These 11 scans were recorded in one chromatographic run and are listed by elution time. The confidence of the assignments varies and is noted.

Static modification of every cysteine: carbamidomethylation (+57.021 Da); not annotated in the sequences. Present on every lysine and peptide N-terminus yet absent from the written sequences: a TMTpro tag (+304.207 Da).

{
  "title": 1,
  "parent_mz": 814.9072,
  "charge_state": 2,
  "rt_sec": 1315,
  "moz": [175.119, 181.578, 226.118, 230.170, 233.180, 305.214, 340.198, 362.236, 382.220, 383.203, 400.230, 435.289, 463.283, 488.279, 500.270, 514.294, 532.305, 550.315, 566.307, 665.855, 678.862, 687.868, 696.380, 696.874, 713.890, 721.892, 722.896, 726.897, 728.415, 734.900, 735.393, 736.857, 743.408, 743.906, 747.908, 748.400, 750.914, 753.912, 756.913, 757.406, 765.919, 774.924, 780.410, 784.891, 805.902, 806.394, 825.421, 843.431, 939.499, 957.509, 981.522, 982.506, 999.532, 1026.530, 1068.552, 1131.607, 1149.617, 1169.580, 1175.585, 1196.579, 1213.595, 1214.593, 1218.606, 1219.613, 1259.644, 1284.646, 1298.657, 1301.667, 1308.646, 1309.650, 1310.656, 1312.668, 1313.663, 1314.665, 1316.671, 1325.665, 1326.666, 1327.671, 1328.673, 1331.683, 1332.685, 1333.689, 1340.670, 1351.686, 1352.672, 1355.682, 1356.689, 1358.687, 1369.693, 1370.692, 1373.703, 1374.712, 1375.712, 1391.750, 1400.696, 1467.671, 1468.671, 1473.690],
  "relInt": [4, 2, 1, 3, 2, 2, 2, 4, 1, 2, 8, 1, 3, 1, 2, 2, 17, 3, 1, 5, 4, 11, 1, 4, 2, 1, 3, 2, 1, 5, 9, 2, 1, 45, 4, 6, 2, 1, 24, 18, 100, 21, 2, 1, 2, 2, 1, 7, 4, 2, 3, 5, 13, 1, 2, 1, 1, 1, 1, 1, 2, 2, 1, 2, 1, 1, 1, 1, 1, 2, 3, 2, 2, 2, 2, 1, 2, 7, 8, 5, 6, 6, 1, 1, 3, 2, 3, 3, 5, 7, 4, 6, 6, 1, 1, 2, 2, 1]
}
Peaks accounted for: y1 +R 175.119, y3 +PQ 400.230, y6 +ATR 728.415, y9 +PSS 999.532, y9²⁺ 500.270, b1 +G 362.236, b2 +T 463.283, y3-H2O 382.220, y3-NH3 383.203, y9-H2O 981.522, y9-NH3 982.506, y10-H3PO4 1068.552, b3-H3PO4 532.305, b9-H3PO4 1131.607, b9-H3PO4²⁺ 566.307, b11-H3PO4²⁺ 678.862, a2 435.289, precursor-H3PO4²⁺ 765.919, precursor-H2O²⁺ 805.902, precursor-NH3²⁺ 806.394, tag ion 305.214
Proposed peptide: GTS(ph)PSSATRPQR - 99%
Elemental formula: C57[13C]7H111N20[15N]2O25P
Explained intensity: 36%
Protein: Nuclear pore complex protein Nup93 (Nup93, Q8BJ71)

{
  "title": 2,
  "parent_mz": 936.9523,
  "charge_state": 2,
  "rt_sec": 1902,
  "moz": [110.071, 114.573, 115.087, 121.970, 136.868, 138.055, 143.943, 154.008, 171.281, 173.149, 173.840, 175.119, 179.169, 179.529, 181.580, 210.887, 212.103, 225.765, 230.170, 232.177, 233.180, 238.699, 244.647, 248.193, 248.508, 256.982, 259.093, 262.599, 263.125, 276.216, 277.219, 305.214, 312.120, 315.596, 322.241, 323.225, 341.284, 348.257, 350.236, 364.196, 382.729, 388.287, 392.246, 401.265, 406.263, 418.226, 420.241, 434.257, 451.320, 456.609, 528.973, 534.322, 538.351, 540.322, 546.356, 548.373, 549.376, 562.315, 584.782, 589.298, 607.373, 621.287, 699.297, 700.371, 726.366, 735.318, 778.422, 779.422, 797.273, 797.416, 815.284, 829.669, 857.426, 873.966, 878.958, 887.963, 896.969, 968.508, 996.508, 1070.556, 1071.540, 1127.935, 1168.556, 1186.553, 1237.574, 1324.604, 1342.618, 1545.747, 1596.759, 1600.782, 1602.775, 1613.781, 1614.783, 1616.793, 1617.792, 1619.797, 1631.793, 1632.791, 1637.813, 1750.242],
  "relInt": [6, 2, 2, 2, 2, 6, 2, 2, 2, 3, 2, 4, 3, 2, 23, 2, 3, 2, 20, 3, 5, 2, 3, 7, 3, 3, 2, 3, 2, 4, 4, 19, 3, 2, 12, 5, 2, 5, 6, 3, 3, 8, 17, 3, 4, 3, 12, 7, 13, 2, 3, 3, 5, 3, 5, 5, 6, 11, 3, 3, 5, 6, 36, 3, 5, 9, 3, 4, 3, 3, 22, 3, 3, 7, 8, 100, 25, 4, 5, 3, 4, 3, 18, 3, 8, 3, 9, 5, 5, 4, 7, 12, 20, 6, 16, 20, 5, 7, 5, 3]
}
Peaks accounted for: y1 +K 451.320, y2 +S 538.351, b1 +E 434.257, b3 +YE 726.366, b6 +GGR 996.508, b8 +GD 1168.556, b8²⁺ 584.782, y3-H3PO4 607.373, y5-H3PO4 779.422, b9-H3PO4 1237.574, b10-H3PO4 1324.604, a1 406.263, a6 968.508, precursor-H3PO4²⁺ 887.963, tag ion 305.214
Proposed peptide: EYEGGRGDS(ph)SK - 98%
Elemental formula: C63[13C]14H124N17[15N]4O30P
Explained intensity: 28%
Protein: FACT complex subunit SSRP1 (Ssrp1, Q08943)

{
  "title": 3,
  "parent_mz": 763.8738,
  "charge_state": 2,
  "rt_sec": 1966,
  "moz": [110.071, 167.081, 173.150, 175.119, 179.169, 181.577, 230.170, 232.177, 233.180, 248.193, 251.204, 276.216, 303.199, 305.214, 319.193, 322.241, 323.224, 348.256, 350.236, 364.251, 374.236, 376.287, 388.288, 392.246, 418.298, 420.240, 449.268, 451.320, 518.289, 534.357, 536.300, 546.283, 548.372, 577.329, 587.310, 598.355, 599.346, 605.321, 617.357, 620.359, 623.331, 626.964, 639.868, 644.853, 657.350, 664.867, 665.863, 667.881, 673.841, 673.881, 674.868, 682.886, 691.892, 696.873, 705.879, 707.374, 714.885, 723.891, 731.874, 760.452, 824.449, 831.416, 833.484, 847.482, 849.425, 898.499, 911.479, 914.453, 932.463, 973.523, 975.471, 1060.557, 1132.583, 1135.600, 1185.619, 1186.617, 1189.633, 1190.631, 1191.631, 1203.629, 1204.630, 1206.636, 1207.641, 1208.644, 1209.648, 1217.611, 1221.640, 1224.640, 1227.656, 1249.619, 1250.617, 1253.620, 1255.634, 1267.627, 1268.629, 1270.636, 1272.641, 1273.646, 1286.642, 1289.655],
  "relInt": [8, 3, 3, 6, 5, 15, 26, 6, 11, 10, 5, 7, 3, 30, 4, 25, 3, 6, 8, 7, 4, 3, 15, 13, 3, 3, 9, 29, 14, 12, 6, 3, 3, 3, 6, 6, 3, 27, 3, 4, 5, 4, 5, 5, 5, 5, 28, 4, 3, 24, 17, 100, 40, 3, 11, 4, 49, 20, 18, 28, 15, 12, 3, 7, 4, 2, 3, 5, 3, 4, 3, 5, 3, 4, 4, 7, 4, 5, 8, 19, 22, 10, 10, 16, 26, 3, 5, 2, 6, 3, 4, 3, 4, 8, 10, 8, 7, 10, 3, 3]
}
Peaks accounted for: y1 +K 451.320, y2 +M(ox) 598.355, y4 +PE 824.449, b1 +S 392.246, b2 +G 449.268, b3 +S 536.300, y2-CH4SO 534.357, y4-CH4SO 760.452, b3-H2O 518.289, b4-H3PO4 605.321, b6-H3PO4 831.416, a1 364.251, precursor-H3PO4²⁺ 714.885, precursor-CH4SO²⁺ 731.874, tag ion 305.214
Proposed peptide: SGSS(ph)PEM(ox)K - 75%; SGS(ph)SPEM(ox)K - 25%
These differ only in where the modification sits.
Protein: Serine/arginine repetitive matrix protein 2 (Srrm2, Q8BTI8)

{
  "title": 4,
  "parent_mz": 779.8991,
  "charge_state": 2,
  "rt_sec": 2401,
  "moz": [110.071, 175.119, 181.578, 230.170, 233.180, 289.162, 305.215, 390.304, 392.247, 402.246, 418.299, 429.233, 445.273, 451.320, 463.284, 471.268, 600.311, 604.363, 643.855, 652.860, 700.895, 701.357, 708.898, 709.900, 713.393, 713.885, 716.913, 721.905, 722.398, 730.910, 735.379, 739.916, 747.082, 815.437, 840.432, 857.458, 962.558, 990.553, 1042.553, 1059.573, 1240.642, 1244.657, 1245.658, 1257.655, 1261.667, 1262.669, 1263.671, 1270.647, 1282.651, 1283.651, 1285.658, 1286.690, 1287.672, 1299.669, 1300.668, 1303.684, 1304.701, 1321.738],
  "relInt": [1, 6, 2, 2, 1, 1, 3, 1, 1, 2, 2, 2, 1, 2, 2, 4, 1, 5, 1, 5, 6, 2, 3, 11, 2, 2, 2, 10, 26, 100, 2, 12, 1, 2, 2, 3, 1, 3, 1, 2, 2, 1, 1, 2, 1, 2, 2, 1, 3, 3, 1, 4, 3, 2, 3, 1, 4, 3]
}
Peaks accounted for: y1 +R 175.119, y2 +N 289.162, y3 +L 402.246, b1 +L 418.299, b3 +AD 604.363, b6 +RTE 990.553, b8 +S(ph)L 1270.647, y4-H3PO4 471.268, y5-H3PO4 600.311, y6-H3PO4 701.357, y7-H3PO4 857.458, y7-H3PO4²⁺ 429.233, b7-H3PO4 1059.573, b9-H3PO4²⁺ 643.855, a1 390.304, a6 962.558, precursor-H3PO4²⁺ 730.910, tag ion 305.215
Proposed peptide: LADRTES(ph)LNR - 99%
Elemental formula: C55[13C]7H109N18[15N]2O24P
Explained intensity: 51%
Protein: Lymphocyte-specific protein 1 (Lsp1, P19973)

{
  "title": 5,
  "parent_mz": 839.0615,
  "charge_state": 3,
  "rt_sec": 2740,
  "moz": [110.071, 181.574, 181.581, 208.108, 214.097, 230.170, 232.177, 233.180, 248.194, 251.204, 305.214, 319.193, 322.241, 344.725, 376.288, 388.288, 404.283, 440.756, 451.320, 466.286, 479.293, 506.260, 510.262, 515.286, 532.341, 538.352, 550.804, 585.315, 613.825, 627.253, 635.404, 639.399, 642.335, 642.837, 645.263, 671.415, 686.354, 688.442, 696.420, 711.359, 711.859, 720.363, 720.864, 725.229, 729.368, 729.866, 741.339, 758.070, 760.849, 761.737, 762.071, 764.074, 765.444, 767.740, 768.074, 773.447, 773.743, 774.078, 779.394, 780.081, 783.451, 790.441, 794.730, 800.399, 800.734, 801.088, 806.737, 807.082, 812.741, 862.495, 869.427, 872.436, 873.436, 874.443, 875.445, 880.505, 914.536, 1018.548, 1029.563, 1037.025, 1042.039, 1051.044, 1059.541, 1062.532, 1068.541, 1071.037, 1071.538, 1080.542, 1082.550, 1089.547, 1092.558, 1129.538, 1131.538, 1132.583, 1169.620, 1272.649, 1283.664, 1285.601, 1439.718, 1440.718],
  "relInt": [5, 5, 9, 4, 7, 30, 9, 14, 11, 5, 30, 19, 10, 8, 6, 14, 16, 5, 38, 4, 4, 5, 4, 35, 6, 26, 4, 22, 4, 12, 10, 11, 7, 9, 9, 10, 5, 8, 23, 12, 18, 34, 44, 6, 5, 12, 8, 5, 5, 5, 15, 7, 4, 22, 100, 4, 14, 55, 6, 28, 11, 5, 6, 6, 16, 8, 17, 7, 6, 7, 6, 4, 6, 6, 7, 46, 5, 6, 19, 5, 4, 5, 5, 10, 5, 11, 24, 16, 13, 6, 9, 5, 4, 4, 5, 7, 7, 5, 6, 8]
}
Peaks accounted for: y1 +K 451.320, y2 +S 538.352, y3 +T 639.399, y4 +G 696.420, y5 +S 783.451, y6 +P 880.505, y6²⁺ 440.756, b1 +V 404.283, b2 +Q 532.341, b3 +R 688.442, b3²⁺ 344.725, b5 +PE 914.536, b6 +D 1029.563, b6²⁺ 515.286, b7²⁺ +A 550.804, y5-H2O 765.444, y6-H2O 862.495, b3-NH3 671.415, b8-H3PO4 1169.620, b8-H3PO4²⁺ 585.315, b9-H3PO4²⁺ 613.825, b10-H3PO4 1283.664, b10-H3PO4²⁺ 642.335, a1 376.288, tag ion 305.214, b10-H3PO4²⁺ iso1 642.837
Proposed peptide: VQRPEDAS(ph)GGSS(ph)PSGTSK - 85%; VQRPEDAS(ph)GGS(ph)SPSGTSK - 15%
These differ only in where the modification sits.
Elemental formula: C85[13C]14H167N25[15N]4O42P2
Explained intensity: 30%
Protein: Ena/VASP-like protein (Evl, P70429)

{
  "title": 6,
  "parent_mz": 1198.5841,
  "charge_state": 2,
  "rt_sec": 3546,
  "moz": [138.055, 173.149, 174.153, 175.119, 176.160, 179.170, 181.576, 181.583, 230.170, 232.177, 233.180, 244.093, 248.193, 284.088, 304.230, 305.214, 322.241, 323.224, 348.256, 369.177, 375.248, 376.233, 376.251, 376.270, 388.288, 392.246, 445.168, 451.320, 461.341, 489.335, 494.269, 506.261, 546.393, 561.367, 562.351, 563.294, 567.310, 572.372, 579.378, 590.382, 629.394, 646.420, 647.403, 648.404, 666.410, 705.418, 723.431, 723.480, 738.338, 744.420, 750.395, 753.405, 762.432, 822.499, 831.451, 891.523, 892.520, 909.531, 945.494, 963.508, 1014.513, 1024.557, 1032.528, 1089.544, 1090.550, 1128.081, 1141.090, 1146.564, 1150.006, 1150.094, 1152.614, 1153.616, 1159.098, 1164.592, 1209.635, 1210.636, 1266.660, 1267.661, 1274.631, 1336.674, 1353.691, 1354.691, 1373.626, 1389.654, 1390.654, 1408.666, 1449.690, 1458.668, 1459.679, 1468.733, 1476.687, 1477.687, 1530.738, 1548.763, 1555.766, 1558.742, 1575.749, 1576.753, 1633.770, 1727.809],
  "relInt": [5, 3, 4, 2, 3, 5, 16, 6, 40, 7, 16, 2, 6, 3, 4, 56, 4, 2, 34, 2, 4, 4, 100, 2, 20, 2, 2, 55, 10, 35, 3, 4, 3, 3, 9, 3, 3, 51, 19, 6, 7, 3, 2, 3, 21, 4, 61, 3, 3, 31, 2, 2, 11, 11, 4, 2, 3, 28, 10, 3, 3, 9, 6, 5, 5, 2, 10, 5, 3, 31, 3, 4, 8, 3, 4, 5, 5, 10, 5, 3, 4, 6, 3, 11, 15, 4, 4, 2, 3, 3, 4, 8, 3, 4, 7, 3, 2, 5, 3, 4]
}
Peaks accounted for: y1 +K 451.320, y2 +Q 579.378, y3 +S 666.410, y4 +G 723.431, y5 +V 822.499, y6 +S 909.531, y7 +D 1024.557, y8 +Q 1152.614, y9 +G 1209.635, y10 +G 1266.660, y11 +S 1353.691, b1 +A 376.251, b2 +L 489.335, b3 +T 590.382, b4 +G 647.403, b5 +D 762.432, y2-H2O 561.367, y2-NH3 562.351, y3-H2O 648.404, y4-H2O 705.418, y6-H2O 891.523, y11-NH3 1336.674, b3-H2O 572.372, b4-H2O 629.394, b5-H2O 744.420, b6-H3PO4 831.451, b7-H3PO4 945.494, b8-H3PO4 1032.528, b9-H3PO4 1089.544, b10-H3PO4 1146.564, b11-H3PO4 1274.631, b12-H3PO4 1389.654, b13-H3PO4 1476.687, b14-H3PO4 1575.749, a1 348.256, a2 461.341, internal QD 244.093, tag ion 305.214, b9-H3PO4 iso1 1090.550, y8 iso1 1153.616, y9 iso1 1210.636, y11 iso1 1354.691, b12-H3PO4 iso1 1390.654
Proposed peptide: ALTGDS(ph)NSGGQDSVGSQK - 90%; ALTGDSNS(ph)GGQDSVGSQK - 10%
These differ only in where the modification sits.
Elemental formula: C82[13C]14H161N24[15N]4O40P
Explained intensity: 68%
Protein: FYVE, RhoGEF and PH domain-containing protein 6 (Fgd6, Q69ZL1)

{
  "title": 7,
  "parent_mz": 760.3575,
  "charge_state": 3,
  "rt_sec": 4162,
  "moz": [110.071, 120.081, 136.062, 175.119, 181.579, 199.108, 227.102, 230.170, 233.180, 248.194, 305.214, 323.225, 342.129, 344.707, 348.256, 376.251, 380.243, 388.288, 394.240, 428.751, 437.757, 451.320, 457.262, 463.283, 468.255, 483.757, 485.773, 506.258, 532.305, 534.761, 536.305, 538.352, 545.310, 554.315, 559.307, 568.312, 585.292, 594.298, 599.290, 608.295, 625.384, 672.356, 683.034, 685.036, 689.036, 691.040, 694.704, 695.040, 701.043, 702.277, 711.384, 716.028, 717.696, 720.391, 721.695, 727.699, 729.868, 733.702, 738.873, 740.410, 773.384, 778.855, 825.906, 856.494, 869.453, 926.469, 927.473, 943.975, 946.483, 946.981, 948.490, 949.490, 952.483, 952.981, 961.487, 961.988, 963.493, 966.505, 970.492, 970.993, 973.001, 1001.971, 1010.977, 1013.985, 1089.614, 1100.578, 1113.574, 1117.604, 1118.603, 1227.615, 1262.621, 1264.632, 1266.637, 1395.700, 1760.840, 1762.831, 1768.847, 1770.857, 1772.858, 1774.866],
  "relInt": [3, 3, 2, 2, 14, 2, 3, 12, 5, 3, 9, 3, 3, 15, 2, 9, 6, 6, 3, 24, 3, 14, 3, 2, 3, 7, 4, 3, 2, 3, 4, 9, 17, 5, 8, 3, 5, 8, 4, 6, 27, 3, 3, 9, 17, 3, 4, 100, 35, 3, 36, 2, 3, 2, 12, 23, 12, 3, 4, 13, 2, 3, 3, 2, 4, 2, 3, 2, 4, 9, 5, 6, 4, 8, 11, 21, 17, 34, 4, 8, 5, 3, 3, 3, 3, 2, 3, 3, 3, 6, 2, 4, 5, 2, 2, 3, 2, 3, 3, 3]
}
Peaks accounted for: y1 +K 451.320, y2 +S 538.352, y3 +S 625.384, y4 +D 740.410, y5 +E 869.453, y6 +P 966.505, y6²⁺ 483.757, y7 +F 1113.574, y9 +GG 1227.615, b1 +A 376.251, b2 +S 463.283, y6-H2O 948.490, y11-H3PO4 1395.700, b3-H3PO4 532.305, b4-H3PO4²⁺ 344.707, b5-H3PO4²⁺ 394.240, b8-H3PO4²⁺ 534.761, b9-H3PO4²⁺ 608.295, b12-H3PO4²⁺ 778.855, a1 348.256, precursor-H3PO4³⁺ 727.699, internal PED 342.129, imm(F) 120.081, tag ion 305.214
Proposed peptide: ASS(ph)RVS(ph)GGFPEDSSK - 95%
Elemental formula: C78[13C]14H151N21[15N]4O37P2
Explained intensity: 27%
Protein: Syntaxin-7 (Stx7, O70439)

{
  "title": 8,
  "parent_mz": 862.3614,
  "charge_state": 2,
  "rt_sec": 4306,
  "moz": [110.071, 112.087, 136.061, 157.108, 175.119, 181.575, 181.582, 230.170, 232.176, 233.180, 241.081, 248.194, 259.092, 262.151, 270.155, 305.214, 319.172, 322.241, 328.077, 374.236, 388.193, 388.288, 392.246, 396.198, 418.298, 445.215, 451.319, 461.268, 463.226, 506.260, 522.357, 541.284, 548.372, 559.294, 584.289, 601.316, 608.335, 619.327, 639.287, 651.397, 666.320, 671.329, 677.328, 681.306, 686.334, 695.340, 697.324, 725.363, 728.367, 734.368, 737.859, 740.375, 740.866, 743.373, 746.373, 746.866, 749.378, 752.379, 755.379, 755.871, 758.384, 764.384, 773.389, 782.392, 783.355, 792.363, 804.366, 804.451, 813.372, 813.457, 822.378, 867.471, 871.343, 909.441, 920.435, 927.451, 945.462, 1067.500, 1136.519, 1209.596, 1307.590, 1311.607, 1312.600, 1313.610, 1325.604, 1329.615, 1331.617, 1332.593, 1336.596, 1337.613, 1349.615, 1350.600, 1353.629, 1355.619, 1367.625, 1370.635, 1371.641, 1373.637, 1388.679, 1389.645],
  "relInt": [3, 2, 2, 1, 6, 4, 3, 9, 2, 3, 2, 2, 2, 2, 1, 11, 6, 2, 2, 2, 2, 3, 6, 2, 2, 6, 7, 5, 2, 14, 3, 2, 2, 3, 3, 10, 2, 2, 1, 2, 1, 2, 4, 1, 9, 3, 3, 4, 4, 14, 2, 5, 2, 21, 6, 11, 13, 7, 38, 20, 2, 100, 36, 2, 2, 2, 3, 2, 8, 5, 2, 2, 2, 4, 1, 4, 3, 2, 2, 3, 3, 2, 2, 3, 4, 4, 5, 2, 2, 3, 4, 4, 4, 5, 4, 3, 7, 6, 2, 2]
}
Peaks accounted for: y1 +R 175.119, y2 +S 262.151, y3 +G 319.172, y8 871.343, b1 +S 392.246, y1-H2O 157.108, y4-H3PO4 388.193, y5-H3PO4 445.215, y6-H3PO4 601.316, y9-H3PO4 920.435, y10-H3PO4 1067.500, b2-H3PO4 461.268, b3-H3PO4 608.335, b6-H3PO4 927.451, precursor-H3PO4²⁺ 813.372, imm(R-NH3) 112.087, tag ion 305.214
Proposed peptide: SS(ph)FFGDRGS(ph)GSR - 75%; S(ph)SFFGDRGS(ph)GSR - 10%
These differ only in where the modification sits.
Protein: ATP-dependent RNA helicase DDX3X (Ddx3x, Q62167)

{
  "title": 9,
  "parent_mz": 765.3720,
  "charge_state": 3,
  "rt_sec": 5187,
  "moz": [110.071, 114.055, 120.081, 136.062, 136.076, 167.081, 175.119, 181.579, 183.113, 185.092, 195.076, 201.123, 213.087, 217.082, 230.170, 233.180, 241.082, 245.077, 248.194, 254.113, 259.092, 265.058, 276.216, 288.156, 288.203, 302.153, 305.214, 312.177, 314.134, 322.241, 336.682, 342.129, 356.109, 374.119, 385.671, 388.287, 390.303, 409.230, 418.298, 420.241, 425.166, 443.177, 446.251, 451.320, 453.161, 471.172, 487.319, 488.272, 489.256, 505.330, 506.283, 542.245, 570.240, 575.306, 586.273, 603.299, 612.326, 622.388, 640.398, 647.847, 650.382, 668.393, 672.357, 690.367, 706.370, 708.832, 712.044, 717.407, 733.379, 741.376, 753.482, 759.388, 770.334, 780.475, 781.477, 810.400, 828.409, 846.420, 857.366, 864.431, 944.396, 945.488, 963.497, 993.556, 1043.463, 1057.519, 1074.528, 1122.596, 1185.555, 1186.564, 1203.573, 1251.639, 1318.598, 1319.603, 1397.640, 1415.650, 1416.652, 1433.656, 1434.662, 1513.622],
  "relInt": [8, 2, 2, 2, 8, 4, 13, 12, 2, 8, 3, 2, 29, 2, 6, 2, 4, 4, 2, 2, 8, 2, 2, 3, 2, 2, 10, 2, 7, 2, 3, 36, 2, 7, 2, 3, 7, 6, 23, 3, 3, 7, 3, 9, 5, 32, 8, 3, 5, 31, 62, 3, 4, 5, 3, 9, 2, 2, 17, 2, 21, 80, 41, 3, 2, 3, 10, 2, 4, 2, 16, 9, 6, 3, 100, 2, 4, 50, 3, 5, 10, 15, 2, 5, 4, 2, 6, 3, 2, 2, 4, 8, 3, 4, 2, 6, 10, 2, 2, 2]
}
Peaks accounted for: y1 +R 175.119, y2 +H 312.177, y3 +P 409.230, y4 +P 506.283, y6 +PS(ph) 770.334, y6²⁺ 385.671, y7 +S 857.366, y8 +S 944.396, y9 +V 1043.463, y13 1513.622, b1 +I 418.298, b2 +S 505.330, b3 +Y 668.393, b4 +I 781.477, b6 +PD 993.556, b7 +E 1122.596, b8 +E 1251.639, y4-H2O 488.272, y4-NH3 489.256, y5-H3PO4 575.306, y5-H3PO4²⁺ 288.156, y6-H3PO4 672.357, y6-H3PO4²⁺ 336.682, y7-H3PO4 759.388, y8-H3PO4 846.420, y9-H3PO4 945.488, y10-H3PO4 1074.528, y11-H3PO4 1203.573, y12-H3PO4 1318.598, y13-H3PO4 1415.650, b2-H2O 487.319, b3-H2O 650.382, a1 390.303, a3 640.398, a4 753.482, internal SP-H2O 167.081, internal SP 185.092, internal PD 213.087, internal DE-CO 217.082, internal EE-H2O 241.082, internal DE 245.077, internal EE 259.092, internal PS(ph) 265.058, internal PDE 342.129, internal DEE-H2O 356.109, internal DEE 374.119, internal PDEE 471.172, internal PDEEV 570.240, imm(H) 110.071, imm(Y) 136.076, tag ion 305.214, y13-H3PO4 iso1 1416.652
Proposed peptide: ISYIPDEEVSSPS(ph)PPHR - 99%
Elemental formula: C92[13C]7H154N23[15N]2O35P
Explained intensity: 82%
Protein: Insulin-like growth factor 2 mRNA-binding protein 2 (Igf2bp2, Q5SF07)

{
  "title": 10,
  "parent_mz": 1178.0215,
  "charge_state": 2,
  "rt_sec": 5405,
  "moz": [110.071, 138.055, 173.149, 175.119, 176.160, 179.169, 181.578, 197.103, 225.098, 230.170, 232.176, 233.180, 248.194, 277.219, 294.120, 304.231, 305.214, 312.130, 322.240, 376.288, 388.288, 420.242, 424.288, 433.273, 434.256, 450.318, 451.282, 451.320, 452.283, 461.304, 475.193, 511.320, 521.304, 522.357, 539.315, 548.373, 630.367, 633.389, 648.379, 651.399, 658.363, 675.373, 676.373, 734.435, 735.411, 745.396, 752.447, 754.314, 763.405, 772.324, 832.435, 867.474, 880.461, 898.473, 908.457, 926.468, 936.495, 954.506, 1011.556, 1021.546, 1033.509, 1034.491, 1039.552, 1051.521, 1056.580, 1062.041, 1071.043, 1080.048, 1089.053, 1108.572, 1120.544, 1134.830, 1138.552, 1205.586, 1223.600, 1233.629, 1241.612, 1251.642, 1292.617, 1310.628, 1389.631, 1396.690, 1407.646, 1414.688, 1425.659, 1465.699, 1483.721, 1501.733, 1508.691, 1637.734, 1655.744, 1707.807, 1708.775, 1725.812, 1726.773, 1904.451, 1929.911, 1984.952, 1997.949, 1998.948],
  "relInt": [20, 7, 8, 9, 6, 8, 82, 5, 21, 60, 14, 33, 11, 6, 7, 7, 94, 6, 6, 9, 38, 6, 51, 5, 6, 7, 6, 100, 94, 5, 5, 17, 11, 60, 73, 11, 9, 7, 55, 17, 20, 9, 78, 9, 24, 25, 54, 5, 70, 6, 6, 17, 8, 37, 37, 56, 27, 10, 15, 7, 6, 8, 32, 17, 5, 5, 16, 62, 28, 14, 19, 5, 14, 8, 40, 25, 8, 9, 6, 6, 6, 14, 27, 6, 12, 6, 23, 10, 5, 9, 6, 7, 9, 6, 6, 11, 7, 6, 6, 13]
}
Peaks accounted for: y1 +K 451.320, y2 +A 522.357, y3 +E 651.399, y4 +T 752.447, y5 +D 867.474, b1 +F 452.283, b2 +S 539.315, b3 +H 676.373, b4 +S 763.405, b5 +Y 926.468, b6 +L 1039.552, y3-H2O 633.389, y4-H2O 734.435, y6-H3PO4 936.495, y7-H3PO4 1051.521, b2-H2O 521.304, b3-H2O 658.363, b4-H2O 745.396, b5-H2O 908.457, b6-H2O 1021.546, b7-H3PO4 1108.572, b8-H3PO4 1223.600, a1 424.288, a2 511.320, a3 648.379, a4 735.411, a5 898.473, a6 1011.556, internal SH-CO 197.103, internal SH 225.098, internal SHS-H2O 294.120, internal SHS 312.130, internal SHSY 475.193, imm(H) 110.071, tag ion 305.214
Proposed peptide: FSHSYLS(ph)DS(ph)DTEAK - 95%
Elemental formula: C84[13C]14H151N19[15N]4O39P2
Explained intensity: 60%
Protein: Unconventional myosin-XVIIIa (Myo18a, Q9JMH9)

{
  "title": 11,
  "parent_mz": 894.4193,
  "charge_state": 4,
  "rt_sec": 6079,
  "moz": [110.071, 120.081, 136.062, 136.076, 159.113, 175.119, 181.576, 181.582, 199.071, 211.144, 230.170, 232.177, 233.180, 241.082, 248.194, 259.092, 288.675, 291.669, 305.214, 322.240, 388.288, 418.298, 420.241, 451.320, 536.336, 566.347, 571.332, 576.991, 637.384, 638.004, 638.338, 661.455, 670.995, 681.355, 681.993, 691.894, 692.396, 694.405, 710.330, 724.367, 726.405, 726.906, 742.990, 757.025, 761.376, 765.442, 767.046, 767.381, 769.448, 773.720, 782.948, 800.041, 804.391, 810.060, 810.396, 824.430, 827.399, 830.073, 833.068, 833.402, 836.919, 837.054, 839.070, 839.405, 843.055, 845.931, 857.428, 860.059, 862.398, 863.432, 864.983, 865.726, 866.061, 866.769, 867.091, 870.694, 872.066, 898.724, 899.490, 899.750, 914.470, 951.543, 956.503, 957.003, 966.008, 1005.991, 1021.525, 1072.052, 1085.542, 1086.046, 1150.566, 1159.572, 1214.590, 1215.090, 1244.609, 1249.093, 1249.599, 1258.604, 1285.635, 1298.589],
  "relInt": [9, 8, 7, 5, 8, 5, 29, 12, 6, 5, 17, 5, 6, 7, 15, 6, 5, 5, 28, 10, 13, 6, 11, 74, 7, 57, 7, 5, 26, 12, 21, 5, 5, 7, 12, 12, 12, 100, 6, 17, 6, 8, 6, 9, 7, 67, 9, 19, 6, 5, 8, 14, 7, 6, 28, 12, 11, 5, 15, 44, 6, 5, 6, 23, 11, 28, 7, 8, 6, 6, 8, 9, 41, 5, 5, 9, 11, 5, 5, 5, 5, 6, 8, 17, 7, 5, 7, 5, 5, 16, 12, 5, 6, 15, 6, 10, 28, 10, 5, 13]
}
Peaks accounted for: y1 +K 451.320, y2 +D 566.347, y3 +A 637.384, y4 +G 694.405, y5 +A 765.442, y7 +SV 951.543, b1 +D 420.241, b2²⁺ +R 288.675, b9²⁺ 691.894, b10-H3PO4²⁺ 726.405, b11-H3PO4²⁺ 782.948, imm(H) 110.071, imm(Y) 136.076, tag ion 305.214, b9²⁺ iso1 692.396, b10-H3PO4²⁺ iso1 726.906
Proposed peptide: DRHSALRLES(ph)LYS(ph)DEEEESVAGADK - 45%; DRHSALRLES(ph)LY(ph)SDEEEESVAGADK - 20%; DRHS(ph)ALRLESLYS(ph)DEEEESVAGADK - 10%; DRHS(ph)ALRLESLY(ph)SDEEEESVAGADK - 5%
These differ only in where the modification sits.
Protein: Solute carrier family 12 member 4 (Slc12a4, Q9JIS8)

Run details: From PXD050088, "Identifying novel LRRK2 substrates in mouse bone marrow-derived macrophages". Derived from Mus musculus. Sample details: material: bone marrow-derived macrophages. Proteins were proteolysed with trypsin. The instrument in this experiment was Orbitrap Eclipse; ions were fragmented by HCD.